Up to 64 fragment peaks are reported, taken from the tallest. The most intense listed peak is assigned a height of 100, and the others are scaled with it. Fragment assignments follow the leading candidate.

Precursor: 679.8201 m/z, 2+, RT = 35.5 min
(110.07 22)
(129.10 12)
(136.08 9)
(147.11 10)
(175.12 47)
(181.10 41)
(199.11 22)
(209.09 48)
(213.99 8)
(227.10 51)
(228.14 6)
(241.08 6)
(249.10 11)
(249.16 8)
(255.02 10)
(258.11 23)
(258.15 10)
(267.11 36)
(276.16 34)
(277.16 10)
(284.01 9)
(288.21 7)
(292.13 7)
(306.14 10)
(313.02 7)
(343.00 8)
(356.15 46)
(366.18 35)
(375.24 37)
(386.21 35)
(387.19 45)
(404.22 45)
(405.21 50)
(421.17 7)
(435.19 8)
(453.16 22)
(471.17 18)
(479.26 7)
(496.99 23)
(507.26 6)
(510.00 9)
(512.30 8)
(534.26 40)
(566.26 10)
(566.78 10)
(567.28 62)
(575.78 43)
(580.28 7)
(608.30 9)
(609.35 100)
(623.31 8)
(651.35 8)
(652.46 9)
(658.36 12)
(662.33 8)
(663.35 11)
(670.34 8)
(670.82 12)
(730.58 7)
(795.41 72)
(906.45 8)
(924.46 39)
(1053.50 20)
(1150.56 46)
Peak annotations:
110.07,imm. H
175.12,y1
181.10,a2
199.11,int. PE-CO
209.09,b2
227.10,int. PE
288.21,y2
306.14,b3
356.15,int. PEE
375.24,y3
435.19,b4
471.17,int. PEED
512.30,y4
566.78,y10-H2O^2
567.28,y10-NH3^2
575.78,y10^2
609.35,y5
663.35,y6-NH3
670.82,parent-H2O^2
795.41,y7
906.45,y8-H2O
924.46,y8
1053.50,y9
1150.56,y10
Candidate peptides:
  [Gln->pyro-Glu]-QPPEEDAPHSLR (prob. 99%)
Mods: cyclisation to pyroglutamate on the N-terminus; Calculated monoisotopic mass: 1357.6262 Da; Explained intensity: 55%; Taxon: Homo sapiens; Neutral mass: 1357.626 Da

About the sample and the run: The sample was prepared from Homo sapiens. The fragmentation method was HCD.